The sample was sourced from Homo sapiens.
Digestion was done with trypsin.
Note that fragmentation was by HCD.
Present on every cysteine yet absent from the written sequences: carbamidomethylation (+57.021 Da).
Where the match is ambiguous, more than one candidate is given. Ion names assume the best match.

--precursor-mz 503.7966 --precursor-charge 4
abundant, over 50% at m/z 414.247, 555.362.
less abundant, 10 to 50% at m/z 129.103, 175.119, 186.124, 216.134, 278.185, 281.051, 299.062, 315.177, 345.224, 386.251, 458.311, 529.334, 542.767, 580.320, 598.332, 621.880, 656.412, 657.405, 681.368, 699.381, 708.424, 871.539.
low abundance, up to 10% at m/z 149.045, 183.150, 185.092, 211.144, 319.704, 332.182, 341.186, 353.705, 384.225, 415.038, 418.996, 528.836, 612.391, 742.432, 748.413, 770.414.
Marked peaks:
y1 +R: 175.119
y3 +VA: 345.224
y4 +L: 458.311
y5 +P: 555.362
y5++: 278.185
y6 +T: 656.412
y8 +SK: 871.539
y10++ +GK: 528.836
y12++ +SV: 621.880
y13++ +A: 657.405
b3 +RTG: 315.177
b4 +V: 414.247
b6 +PS: 598.332
b7 +T: 699.381
b8 +A: 770.414
y6-H2O++: 319.704
y15-H2O++: 742.432
b6-H2O: 580.320
b7-H2O: 681.368
b7-H2O++: 341.186
a4: 386.251
int. PL-CO: 183.150
int. PS: 185.092
int. GK: 186.124
int. PL: 211.144
int. KS: 216.134
Possible identities:
1. RTGVPSTASVGKSKTPLVAR (confident, 99%)
PTMs: none; Precursor error: +1.7 ppm; Backbone bonds with an ion: 12 of 19; Protein: Protein ITPRID2 (ITPRID2, P28290); Species: Homo sapiens; Observed mass: 2011.157 Da; Order not shown by the fragments: R1-G3, P5-S6, S9-V10, G11-K12, S13-K14, V18-A19